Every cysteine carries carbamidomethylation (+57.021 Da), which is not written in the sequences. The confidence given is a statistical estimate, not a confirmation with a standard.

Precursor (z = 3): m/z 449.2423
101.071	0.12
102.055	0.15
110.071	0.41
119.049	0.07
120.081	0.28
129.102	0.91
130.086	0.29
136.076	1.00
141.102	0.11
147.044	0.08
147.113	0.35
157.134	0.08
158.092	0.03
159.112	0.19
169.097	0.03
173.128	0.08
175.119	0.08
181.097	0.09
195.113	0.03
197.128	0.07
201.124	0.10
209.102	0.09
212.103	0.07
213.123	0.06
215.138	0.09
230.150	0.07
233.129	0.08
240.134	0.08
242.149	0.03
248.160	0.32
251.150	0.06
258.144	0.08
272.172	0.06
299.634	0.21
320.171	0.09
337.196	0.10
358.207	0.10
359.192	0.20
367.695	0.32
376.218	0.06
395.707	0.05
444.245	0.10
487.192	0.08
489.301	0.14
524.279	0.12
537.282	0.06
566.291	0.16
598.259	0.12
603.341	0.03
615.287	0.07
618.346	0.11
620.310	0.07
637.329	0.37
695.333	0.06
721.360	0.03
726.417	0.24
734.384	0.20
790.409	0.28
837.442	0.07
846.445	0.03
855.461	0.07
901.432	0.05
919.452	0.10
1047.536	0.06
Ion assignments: {"147.113": "y1 +K", "248.160": "y2 +T", "376.218": "y3 +Q", "489.301": "y4 +I", "618.346": "y5 +E", "337.196": "b3 +KAH", "615.287": "b5 +YD", "129.102": "y1-H2O", "130.086": "y1-NH3", "230.150": "y2-H2O", "358.207": "y3-H2O", "359.192": "y3-NH3", "320.171": "b3-NH3", "598.259": "b5-NH3", "299.634": "b5-NH3++", "487.192": "int AHYD", "101.071": "Imm-Q", "102.055": "Imm-E", "110.071": "Imm-H", "136.076": "Imm-Y"}
ID: KAHYDLEIQTK (prob. 99%)
Modified residues: none
Monoisotopic mass: 1344.7038 Da
Precursor error: +1.0 ppm
Protein's organism: Mytilus edulis
Stretches of unproven order: K1-H3, Y4-D5

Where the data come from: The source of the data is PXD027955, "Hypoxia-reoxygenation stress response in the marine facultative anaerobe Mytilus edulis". Species sampled: Mytilus edulis. Experimental condition: material: digestive gland mitochondria; extract: phosphoprotein enrichment; treatment: hypoxia-reoxygenation (10 min anoxia, 15 min reoxygenation). The digestion used trypsin. Data were collected on Q Exactive.